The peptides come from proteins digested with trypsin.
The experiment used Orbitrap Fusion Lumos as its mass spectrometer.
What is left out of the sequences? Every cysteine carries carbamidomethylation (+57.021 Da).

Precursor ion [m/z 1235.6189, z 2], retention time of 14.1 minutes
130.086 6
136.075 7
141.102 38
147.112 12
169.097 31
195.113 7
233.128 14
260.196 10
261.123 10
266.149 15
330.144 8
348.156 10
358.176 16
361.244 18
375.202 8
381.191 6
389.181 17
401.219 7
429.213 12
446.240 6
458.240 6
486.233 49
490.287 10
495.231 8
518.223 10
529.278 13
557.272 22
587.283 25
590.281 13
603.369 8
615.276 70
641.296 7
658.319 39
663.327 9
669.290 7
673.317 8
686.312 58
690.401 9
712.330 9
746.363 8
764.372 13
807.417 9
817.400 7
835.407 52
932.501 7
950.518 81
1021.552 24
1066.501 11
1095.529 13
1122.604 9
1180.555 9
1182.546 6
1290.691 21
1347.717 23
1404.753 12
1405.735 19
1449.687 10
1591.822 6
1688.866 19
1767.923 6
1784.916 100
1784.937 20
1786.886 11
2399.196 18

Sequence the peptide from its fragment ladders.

Taking the precursor at m/z 1235.6189 with its charge of 2+, we get a neutral mass of 2469.223 Da.

Reading the y ions from the C-terminus, with water plus a proton (19.018) as the start:
y1 147.112: +128.094 = K
y2 260.196: +113.084 = L/I
y3 361.244: +101.048 = T
y4 490.287: +129.043 = E
y5 603.369: +113.082 = L/I
y6 690.401: +87.032 = S
y8 950.518: +260.117 = possibly L/I + M(+15.99), or P + Y (order not shown)
y9 1021.552: +71.034 = A
y10 1122.604: +101.052 = T
y12 1290.691: +168.087 = possibly A + P (order not shown)
y13 1347.717: +57.026 = G
y ion 1784.916: +437.199 = a gap, not read here
y ion 2399.196: +614.280 = a gap, not read here
From the last y ion up to MH+: 71.03 = A

b series, N-terminal end first, starting from the mass of a proton (1.007):
b2 169.097: +168.090 = possibly A + P (order not shown)
b3 266.149: +97.052 = P
b4 429.213: +163.064 = Y
b5 557.272: +128.059 = Q
b6 686.312: +129.040 = E
b ion 1066.501: +380.189 = a gap, not read here
b ion 1449.687: +383.186 = a gap, not read here

The complement of y 2399.196 lies 97.06 from b 169.097: P
The complement of y 1347.717 lies 57.02 from b 1066.501: G

Sequence with mass gaps: APPYQE(380.189 Da)GG(168.087 Da)TA(260.117 Da)SLETLK. Any L could be I.

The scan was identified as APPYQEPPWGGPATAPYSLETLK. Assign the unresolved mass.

380.189 = PPW (calculated 380.185)
168.087 = PA (calculated 168.090)
260.117 = PY (calculated 260.116)
The peptide's calculated mass is 2469.222 Da.

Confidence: 99%
Ions assigned: 130.086 y1-NH3, 136.075 immonium Y, 141.102 a2, 147.112 y1, 169.097 b2, 195.113 int PP, 233.128 int PY-CO, 260.196 y2, 261.123 int PY, 266.149 b3, 330.144 int PYS-H2O, 348.156 int PYS, 358.176 int PPY, 361.244 y3, 381.191 int PPW, 389.181 int PYQ, 401.219 a4, 429.213 b4, 486.233 int PPYQ, 490.287 y4, 495.231 int PPWGG, 518.223 int PYQE, 529.278 a5, 557.272 b5, 590.281 int PYSLE, 603.369 y5, 615.276 int PPYQE, 658.319 a6, 669.290 b6-NH3, 686.312 b6, 690.401 y6, 712.330 int PPYQEP, 932.501 y8-H2O, 950.518 y8, 1021.552 y9, 1066.501 b9, 1122.604 y10, 1290.691 y12, 1347.717 y13, 1449.687 b14, 1784.916 y17, 2399.196 y22